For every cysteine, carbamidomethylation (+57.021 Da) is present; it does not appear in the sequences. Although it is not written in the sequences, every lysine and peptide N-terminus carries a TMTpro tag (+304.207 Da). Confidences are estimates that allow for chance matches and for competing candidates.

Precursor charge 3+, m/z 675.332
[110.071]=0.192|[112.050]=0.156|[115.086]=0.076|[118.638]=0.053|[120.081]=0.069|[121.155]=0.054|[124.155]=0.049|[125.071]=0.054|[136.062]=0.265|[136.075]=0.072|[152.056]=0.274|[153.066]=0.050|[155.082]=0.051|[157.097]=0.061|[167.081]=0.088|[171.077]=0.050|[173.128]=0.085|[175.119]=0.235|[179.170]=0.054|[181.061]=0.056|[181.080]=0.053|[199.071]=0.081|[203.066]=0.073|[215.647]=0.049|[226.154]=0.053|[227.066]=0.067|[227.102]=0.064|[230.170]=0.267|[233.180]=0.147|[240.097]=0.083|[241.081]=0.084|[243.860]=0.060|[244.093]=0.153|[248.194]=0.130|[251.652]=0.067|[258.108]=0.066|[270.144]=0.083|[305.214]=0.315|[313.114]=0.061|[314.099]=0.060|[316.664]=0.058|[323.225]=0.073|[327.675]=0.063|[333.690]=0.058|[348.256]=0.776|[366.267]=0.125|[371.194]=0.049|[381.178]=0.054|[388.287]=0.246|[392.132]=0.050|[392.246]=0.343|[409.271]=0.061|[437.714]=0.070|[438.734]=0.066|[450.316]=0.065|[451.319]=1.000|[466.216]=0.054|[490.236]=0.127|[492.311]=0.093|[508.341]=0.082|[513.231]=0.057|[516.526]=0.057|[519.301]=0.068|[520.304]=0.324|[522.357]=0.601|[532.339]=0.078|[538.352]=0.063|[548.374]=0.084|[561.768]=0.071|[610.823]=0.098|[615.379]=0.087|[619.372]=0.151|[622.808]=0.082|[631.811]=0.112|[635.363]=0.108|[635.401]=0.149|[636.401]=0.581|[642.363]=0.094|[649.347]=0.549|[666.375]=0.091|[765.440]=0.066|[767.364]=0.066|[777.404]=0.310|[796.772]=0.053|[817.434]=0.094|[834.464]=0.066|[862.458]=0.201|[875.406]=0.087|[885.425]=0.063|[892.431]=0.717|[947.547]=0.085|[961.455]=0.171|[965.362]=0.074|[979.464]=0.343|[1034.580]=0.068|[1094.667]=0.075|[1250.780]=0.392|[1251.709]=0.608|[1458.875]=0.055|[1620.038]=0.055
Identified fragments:
  451.319 y1 +K
  522.357 y2 +A
  636.401 y3 +N
  765.440 y4 +E
  392.246 b1 +S
  520.304 b2 +Q
  649.347 b3 +E
  777.404 b4 +Q
  892.431 b5 +D
  979.464 b6 +S
  619.372 y3-NH3
  834.464 y5-H3PO4
  947.547 y6-H3PO4
  1034.580 y7-H3PO4
  875.406 b5-NH3
  961.455 b6-H2O
  492.311 a2
  305.214 whole tag
ID: SQEQDSLS[Phospho]ENAK (prob. 0.99)
Calculated mass: 2022.9756 Da
Intensity explained: 40%
Protein match: Golgin B1 (Golgb1, G3V6A8)
Organism: Rattus norvegicus
Neutral mass: 2022.974 Da

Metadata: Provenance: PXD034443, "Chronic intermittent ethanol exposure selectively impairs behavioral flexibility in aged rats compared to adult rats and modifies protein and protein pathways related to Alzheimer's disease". The sample is from Rattus norvegicus. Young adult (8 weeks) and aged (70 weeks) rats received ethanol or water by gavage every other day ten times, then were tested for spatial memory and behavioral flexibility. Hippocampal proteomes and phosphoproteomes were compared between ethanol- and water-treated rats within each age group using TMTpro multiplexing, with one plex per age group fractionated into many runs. Sample details: material: hippocampus; time: aged (70 weeks old at start); extract: phosphopeptide enrichment; tmt mix: ethanol gavage and water gavage rats; fraction: 11. The proteins had been digested by trypsin. Instrument = Q Exactive HF.